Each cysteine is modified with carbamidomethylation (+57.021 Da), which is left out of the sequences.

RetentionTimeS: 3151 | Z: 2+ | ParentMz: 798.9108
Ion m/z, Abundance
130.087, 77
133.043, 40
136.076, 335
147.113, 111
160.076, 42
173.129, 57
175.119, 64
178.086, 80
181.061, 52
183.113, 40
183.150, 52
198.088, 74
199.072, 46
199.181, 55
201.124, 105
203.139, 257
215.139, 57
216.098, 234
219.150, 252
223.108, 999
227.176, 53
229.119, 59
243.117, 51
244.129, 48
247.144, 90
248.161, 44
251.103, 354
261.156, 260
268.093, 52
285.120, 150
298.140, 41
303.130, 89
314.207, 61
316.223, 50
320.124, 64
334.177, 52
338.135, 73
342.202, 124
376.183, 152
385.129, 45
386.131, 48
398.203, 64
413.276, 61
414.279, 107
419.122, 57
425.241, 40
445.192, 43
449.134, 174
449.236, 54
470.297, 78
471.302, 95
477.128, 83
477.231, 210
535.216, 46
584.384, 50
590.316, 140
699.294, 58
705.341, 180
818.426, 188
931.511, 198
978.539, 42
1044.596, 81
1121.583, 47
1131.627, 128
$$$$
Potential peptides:
1. SYSQSILLDLTDNK, confident
Mods: none | Formula: C69H113N17O26 | Matched intensity: 67% | Backbone bonds with an ion: 12 of 13 | From protein: CD109 antigen (CD109, A0A3Q2H3X2) | Position in protein: 934-947 | Organism: Equus caballus | Neutral mass: 1595.807 Da | Residues the ladder does not order: S1-Y2
Assignments: 130.09 y1-NH3, 136.08 Y immonium, 147.11 y1, 173.13 internal SI-CO, 183.11 internal SI-H2O, 198.09 internal SQ-H2O, 199.18 internal IL-CO, 201.12 internal SI, 215.14 internal LT, 216.10 internal SQ, 223.11 a2, 227.18 internal IL, 229.12 internal LD, 244.13 y2-NH3, 251.10 b2, 261.16 y2, 285.12 internal SQS-H2O, 303.13 internal SQS, 314.21 internal SIL, 320.12 b3-H2O, 338.14 b3, 342.20 internal LLD, 376.18 y3, 445.19 internal DLTD, 477.23 y4, 535.22 b5-H2O, 590.32 y5, 705.34 y6, 818.43 y7, 931.51 y8, 1044.60 y9, 1131.63 y10

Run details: The sample analysed here came from Equus caballus. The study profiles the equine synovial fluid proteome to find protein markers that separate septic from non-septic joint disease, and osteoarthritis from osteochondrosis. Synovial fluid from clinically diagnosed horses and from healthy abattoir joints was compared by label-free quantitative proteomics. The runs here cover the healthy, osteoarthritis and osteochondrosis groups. Sample conditions: material: synovial fluid; health: healthy; collection: post mortem, abattoir; extract: ProteoMiner low-abundance protein enrichment, on-bead tryptic digest. Proteins were digested with trypsin. What were the spectra measured on? Q Exactive.